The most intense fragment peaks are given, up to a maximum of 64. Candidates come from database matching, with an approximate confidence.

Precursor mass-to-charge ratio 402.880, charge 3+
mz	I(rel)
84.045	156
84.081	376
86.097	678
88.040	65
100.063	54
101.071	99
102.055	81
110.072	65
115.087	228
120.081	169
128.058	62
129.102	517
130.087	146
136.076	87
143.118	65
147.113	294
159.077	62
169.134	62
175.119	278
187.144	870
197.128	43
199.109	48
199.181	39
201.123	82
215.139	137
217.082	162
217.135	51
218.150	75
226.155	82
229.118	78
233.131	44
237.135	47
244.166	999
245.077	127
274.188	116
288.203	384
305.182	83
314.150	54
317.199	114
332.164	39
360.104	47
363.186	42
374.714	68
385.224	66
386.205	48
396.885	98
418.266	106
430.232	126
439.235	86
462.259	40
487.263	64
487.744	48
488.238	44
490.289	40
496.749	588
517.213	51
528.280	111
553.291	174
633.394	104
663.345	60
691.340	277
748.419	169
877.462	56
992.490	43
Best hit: TLDEDSKLSAK - 99%
Formula: C50H87N13O21; Theoretical neutral mass: 1205.6139 Da; Cleavages seen: 9 of 10; Protein match: DEP domain-containing protein 7 (DEPDC7, Q96QD5); Measured neutral mass: 1205.618 Da; Order not shown by the fragments: S6-K7
Annotated peaks:
84.045	imm. E-H2O
84.081	imm. K-NH3
86.097	imm. L/I
88.040	imm. D
102.055	imm. E
129.102	y1-H2O
130.087	y1-NH3
147.113	y1
159.077	internal-SA
187.144	a2
197.128	b2-H2O
201.123	y2-NH3
215.139	b2
217.082	internal-DE-CO
218.150	y2
229.118	internal-LD
245.077	internal-DE
305.182	y3
317.199	y6^2
360.104	internal-DED
374.714	y7^2
418.266	y4
430.232	y8-H2O^2
439.235	y8^2
487.744	y9-H2O^2
488.238	y9-NH3^2
496.749	y9^2
553.291	y10^2
633.394	y6
748.419	y7
877.462	y8
992.490	y9

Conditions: The sample under study is from Homo sapiens. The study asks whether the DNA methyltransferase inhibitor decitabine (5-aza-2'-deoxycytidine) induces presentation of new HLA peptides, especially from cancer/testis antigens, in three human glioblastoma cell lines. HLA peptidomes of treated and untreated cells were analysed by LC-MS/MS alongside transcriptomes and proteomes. Recorded for this sample: material: glioblastoma cell line cells. Fragmentation mode: HCD.